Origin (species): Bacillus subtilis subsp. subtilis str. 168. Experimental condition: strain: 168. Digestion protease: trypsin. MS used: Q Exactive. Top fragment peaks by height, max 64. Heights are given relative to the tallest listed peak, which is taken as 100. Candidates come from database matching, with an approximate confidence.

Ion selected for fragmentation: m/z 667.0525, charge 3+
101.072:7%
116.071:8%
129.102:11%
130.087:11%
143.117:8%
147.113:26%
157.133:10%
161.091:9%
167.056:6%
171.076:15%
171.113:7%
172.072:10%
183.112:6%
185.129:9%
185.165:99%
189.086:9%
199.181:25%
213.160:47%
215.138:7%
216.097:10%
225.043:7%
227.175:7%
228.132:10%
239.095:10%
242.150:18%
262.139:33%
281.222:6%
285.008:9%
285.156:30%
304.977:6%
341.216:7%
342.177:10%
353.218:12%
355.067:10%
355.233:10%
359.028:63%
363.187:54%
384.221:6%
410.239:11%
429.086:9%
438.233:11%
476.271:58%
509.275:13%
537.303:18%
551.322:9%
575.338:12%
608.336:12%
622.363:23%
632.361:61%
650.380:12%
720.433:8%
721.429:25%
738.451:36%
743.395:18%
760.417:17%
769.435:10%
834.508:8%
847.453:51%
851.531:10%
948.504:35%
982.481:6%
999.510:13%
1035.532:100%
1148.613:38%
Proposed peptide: VLNGLGIAIISTSQGVLTDK
Confidence: 99%
Chemical formula: C88H155N23O29 | Mass error: -0.2 ppm | Explained intensity: 79% | Backbone bonds with an ion: 14 of 19 | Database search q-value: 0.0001 | Organism: Bacillus subtilis | Observed mass: 1998.136 Da
Explained peaks:
101.072 imm. Q
129.102 y1-H2O
130.087 y1-NH3
143.117 int. GL-CO
147.113 y1
157.133 int. IA-CO
161.091 int. ST-CO
171.076 int. ST-H2O
171.113 int. GL
172.072 int. NG
185.129 int. IA
185.165 a2
189.086 int. ST
199.181 int. II-CO
213.160 b2
215.138 int. LT
216.097 int. SQ
227.175 int. II
228.132 int. LN
242.150 int. GIA
262.139 y2
285.156 int. LNG
341.216 int. GLGI
342.177 int. NGLG
355.233 int. LGIA
363.187 y3
384.221 b4
476.271 y4
537.303 b6-NH3
575.338 y5
632.361 y6
650.380 b7-NH3
720.433 b8-H2O
721.429 b8-NH3
738.451 b8
743.395 y7-NH3
760.417 y7
834.508 b9-NH3
847.453 y8
851.531 b9
948.504 y9
1035.532 y10
1148.613 y11